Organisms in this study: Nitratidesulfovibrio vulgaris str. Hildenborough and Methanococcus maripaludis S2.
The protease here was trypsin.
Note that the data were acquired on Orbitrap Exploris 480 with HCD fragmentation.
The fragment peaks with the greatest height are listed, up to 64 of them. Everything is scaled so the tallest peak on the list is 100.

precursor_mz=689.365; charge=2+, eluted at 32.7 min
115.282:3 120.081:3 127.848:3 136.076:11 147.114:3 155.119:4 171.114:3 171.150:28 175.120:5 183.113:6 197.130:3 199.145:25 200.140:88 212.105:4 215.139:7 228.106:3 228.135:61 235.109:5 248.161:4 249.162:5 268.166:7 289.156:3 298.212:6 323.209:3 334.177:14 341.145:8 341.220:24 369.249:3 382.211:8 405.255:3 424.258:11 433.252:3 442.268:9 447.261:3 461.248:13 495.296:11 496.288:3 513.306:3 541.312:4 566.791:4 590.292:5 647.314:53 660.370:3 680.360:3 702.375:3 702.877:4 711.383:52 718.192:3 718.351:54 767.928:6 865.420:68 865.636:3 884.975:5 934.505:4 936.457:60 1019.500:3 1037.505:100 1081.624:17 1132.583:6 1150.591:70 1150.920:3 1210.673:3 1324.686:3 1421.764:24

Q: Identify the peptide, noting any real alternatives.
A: NILTAFAGESQAR, probability 0.99

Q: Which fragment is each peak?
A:
y1 +R: 175.120
y4 +SQA: 461.248
y5 +E: 590.292
y6 +G: 647.314
y7 +A: 718.351
y8 +F: 865.420
y9 +A: 936.457
y10 +T: 1037.505
y11 +L: 1150.591
b2 +NI: 228.135
b3 +L: 341.220
b4 +T: 442.268
b5 +A: 513.306
b6 +F: 660.370
y10-H2O: 1019.500
y11-H2O^2+: 566.791
b3-H2O: 323.209
b4-H2O: 424.258
b5-H2O: 495.296
a2: 200.140
prec-H2O^2+: 680.360
internal-LT-H2O: 197.130
internal-LT: 215.139
immonium F: 120.081
Probably co-isolated: VVVAYIPNEPPRWPSLTK/3 at m/z 689.39, with y1 147.114, b2 199.145, y2 248.161, b3 298.212, b4 369.249, y9 1081.624, y12 1421.764